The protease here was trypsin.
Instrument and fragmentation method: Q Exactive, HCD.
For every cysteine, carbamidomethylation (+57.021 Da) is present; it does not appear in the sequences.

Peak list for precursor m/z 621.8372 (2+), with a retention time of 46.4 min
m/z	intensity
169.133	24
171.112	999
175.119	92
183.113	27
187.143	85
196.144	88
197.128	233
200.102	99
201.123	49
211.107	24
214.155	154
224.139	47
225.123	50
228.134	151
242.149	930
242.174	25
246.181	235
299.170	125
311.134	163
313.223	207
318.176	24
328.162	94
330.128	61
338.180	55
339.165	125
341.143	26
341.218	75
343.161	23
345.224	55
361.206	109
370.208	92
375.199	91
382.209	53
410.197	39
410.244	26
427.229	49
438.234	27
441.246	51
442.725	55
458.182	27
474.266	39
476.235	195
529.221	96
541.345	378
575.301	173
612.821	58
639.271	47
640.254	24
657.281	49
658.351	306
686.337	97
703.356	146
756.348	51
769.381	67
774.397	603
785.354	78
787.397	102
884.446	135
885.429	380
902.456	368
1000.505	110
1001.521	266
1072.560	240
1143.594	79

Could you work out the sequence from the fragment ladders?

The precursor sits at m/z 621.8372 with charge 2+, so the neutral mass is 1241.660 Da.

y fragments, read from the C-terminus, starting with one water and one proton (19.018):
y2 246.181: +227.163 = a mass that would fit K + V
y3 361.206: +115.025 = D
y4 476.235: +115.029 = D
y5 575.301: +99.066 = V
y6 703.356: +128.055 = Q
y7 774.397: +71.041 = A
y8 902.456: +128.059 = Q
y9 1001.521: +99.065 = V
y10 1072.560: +71.039 = A
y11 1143.594: +71.034 = A
Difference between MH+ and the last y ion: 99.07 = V

b fragments, read from the N-terminus, starting with one proton (1.007):
b2 171.112: +170.105 = a mass that would fit A + V, or G + L/I
b3 242.149: +71.037 = A
b4 341.218: +99.069 = V

Result: VAAVQAQVDD{227.163}, incomplete where a mass is shown.

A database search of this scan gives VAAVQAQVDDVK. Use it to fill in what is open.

Gap 227.163 -> VK (227.163)
Peptide mass: 1241.662 Da (calculated).

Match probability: 0.99
Assignments: y2 246.181, y3 361.206, y4 476.235, y5 575.301, y6 703.356, y7 774.397, y8 902.456, y9 1001.521, y10 1072.560, y11 1143.594, b2 171.112, b3 242.149, b4 341.218, y6-NH3 686.337, y8-H2O 884.446, y8-NH3 885.429, y8-H2O^2+ 442.725, b3-H2O 224.139, a3 214.155, a4 313.223, int(QA) 200.102, int(VQ) 228.134, int(AVQ) 299.170, int(QAQ) 328.162, int(VDD) 330.128, int(QVD) 343.161, int(AAVQ) 370.208, int(VQAQ) 427.229